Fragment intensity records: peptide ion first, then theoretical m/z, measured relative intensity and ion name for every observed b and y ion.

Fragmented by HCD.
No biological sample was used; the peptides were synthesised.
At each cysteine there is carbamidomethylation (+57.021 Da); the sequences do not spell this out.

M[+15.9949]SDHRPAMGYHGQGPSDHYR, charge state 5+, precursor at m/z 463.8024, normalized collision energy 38
175.119: 445 y1
238.124: 302 y3++
338.182: 663 y2
385.176: 80 y10+++
387.680: 233 y6++
406.179: 19 b7++
416.191: 153 y7++
471.700: 171 b8++
475.241: 1000 y3
500.210: 27 b9++
502.218: 110 y13+++
508.731: 21 y9++
577.260: 88 y10++
590.268: 269 y4
677.300: 499 y5
678.782: 25 b12++
774.353: 286 y6
831.374: 487 y7
959.433: 84 y8
999.414: 31 b9
1016.454: 198 y9

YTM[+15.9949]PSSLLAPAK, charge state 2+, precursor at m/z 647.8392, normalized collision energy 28
147.113: 44 y1
218.150: 18 y2
265.118: 114 b2
315.203: 346 y3
386.240: 160 y4
412.154: 157 b3
442.266: 57 y9++
499.324: 49 y5
509.206: 4 b4
515.784: 392 y10++
566.308: 66 y11++
596.238: 5 b5
612.408: 28 y6
683.271: 3 b6
699.440: 47 y7
786.472: 58 y8
796.355: 7 b7
883.525: 1000 y9
909.439: 7 b8
980.476: 14 b9
1030.560: 110 y10
1131.608: 10 y11
1148.566: 2 b11

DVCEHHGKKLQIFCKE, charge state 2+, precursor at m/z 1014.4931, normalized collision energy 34
276.155: 1000 y2
375.133: 235 b3
436.186: 882 y3
583.254: 658 y4
641.235: 791 b5
696.339: 353 y5
762.909: 259 y12++
778.294: 554 b6
796.904: 267 b13++
835.315: 311 b7
876.919: 259 b14++
907.445: 239 y14++
940.967: 891 b15++
963.410: 551 b8
1250.693: 373 y10

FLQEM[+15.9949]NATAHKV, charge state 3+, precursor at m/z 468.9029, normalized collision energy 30
118.086: 66 y1
192.124: 14 y3++
227.642: 31 y4++
246.181: 843 y2
261.160: 643 b2
278.166: 86 y5++
313.685: 86 y6++
370.706: 67 y7++
383.240: 662 y3
389.218: 195 b3
444.224: 158 y8++
454.277: 585 y4
508.745: 303 y9++
518.261: 174 b4
555.325: 1000 y5
572.774: 674 y10++
626.362: 286 y6
629.316: 538 y11++
665.296: 125 b5
740.405: 308 y7
779.339: 188 b6
887.440: 157 y8
1016.483: 177 y9

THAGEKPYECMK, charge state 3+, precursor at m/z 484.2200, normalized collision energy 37
147.113: 337 y1
239.114: 1000 b2
278.153: 181 y2
310.151: 279 b3
367.172: 125 b4
414.175: 128 y6++
438.184: 373 y3
478.222: 91 y7++
496.215: 98 b5
567.227: 291 y4
571.254: 68 y9++
606.773: 103 y10++
730.290: 511 y5
827.343: 922 y6

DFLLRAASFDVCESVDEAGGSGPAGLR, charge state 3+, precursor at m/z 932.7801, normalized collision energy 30
175.119: 148 y1
263.103: 144 b2
288.203: 45 y2
345.224: 117 y3
376.187: 63 b3
489.271: 67 b4
513.314: 168 y5
568.790: 34 b10++
570.336: 288 y6
618.325: 21 b11++
645.372: 88 b5
657.368: 175 y7
698.340: 24 b12++
714.389: 373 y8
716.409: 59 b6
771.411: 1000 y9
787.446: 281 b7
842.448: 484 y10
874.478: 155 b8
971.490: 271 y11
1021.547: 210 b9
1086.517: 605 y12
1136.573: 548 b10
1154.535: 25 y23++
1185.586: 121 y13
1235.642: 442 b11
1272.618: 160 y14
1395.673: 56 b12
1401.661: 58 y15
1524.715: 33 b13
1561.691: 32 y16

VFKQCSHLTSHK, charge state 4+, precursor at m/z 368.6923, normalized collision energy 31
147.113: 812 y1
284.172: 592 y2
293.171: 79 y5++
361.701: 194 y6++
371.204: 425 y3
405.217: 157 y7++
409.208: 360 y10+++
442.552: 46 b11+++
458.231: 583 y11+++
472.251: 1000 y4
485.232: 352 y8++
549.261: 585 y9++
585.336: 773 y5
613.309: 672 y10++
722.394: 165 y6
809.426: 269 y7
969.457: 277 y8
1097.516: 72 y9

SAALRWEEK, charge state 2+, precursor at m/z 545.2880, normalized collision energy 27
147.113: 373 y1
159.076: 248 b2
230.114: 161 b3
276.155: 614 y2
405.198: 30 y3
407.714: 25 b7++
430.735: 60 y6++
466.253: 352 y7++
472.235: 30 b8++
499.299: 84 b5
501.772: 144 y8++
591.277: 60 y4
685.378: 65 b6
747.378: 133 y5
814.421: 1000 b7
860.462: 113 y6
931.500: 265 y7
943.463: 673 b8